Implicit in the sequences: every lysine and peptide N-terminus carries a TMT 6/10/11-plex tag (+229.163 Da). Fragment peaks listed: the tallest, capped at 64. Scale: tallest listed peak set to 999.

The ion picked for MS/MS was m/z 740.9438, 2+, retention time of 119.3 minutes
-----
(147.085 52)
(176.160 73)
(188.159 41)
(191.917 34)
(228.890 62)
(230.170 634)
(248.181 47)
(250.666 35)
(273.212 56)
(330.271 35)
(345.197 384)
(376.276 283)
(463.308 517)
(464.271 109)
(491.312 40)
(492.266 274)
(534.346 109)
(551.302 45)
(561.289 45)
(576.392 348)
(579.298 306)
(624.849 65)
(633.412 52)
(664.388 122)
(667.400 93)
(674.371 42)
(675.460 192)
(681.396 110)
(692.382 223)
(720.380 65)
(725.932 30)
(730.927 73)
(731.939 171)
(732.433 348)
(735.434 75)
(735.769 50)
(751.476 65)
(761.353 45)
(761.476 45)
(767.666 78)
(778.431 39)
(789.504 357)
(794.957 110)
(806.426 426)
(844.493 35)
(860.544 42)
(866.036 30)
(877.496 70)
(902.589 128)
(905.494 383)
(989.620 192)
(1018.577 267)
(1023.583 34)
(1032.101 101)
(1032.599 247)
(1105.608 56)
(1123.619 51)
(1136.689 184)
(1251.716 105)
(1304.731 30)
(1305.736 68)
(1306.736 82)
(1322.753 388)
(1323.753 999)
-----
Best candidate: DFSINVISK - almost certain, 99%
Mods: only the fixed ones | Formula: C62[13C]8H115N13[15N]2O19 | Monoisotopic mass: 1479.8703 Da | Precursor mass error: +1.9 ppm | Species: Lacticaseibacillus rhamnosus | Neutral mass: 1479.873 Da | Residues the ladder does not order: none
Fragment annotation:
  376.276 y1 +K
  463.308 y2 +S
  576.392 y3 +I
  675.460 y4 +V
  789.504 y5 +N
  902.589 y6 +I
  989.620 y7 +S
  1136.689 y8 +F
  345.197 b1 +D
  492.266 b2 +F
  579.298 b3 +S
  692.382 b4 +I
  806.426 b5 +N
  905.494 b6 +V
  1018.577 b7 +I
  1105.608 b8 +S
  561.289 b3-H2O
  674.371 b4-H2O
  464.271 a2
  551.302 a3
  664.388 a4
  778.431 a5
  877.496 a6
  731.939 prec-H2O^2+
  732.433 prec-NH3^2+
  230.170 whole tag
Probably co-isolated: FDIDKNGIVQVSAK, 3+, precursor 741.11. Ions: y3 534.346, y4 633.412, b4 720.380, y5 761.476, y6 860.544

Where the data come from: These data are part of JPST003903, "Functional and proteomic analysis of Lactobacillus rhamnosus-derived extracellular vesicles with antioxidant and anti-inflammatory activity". The sample is from Lacticaseibacillus rhamnosus. Experimental condition: strain: BS-Pro-8 (KCTC 15876BP); material: bacterial vesicles (extracellular vesicles and cell-derived vesicles, pooled); method: TMT 6-plex, nano-LC C18, Orbitrap Exploris 480; tmt channels: extracellular vesicles and cell-derived vesicles. Proteins were subjected to digestion with trypsin. Note that fragmentation was by HCD.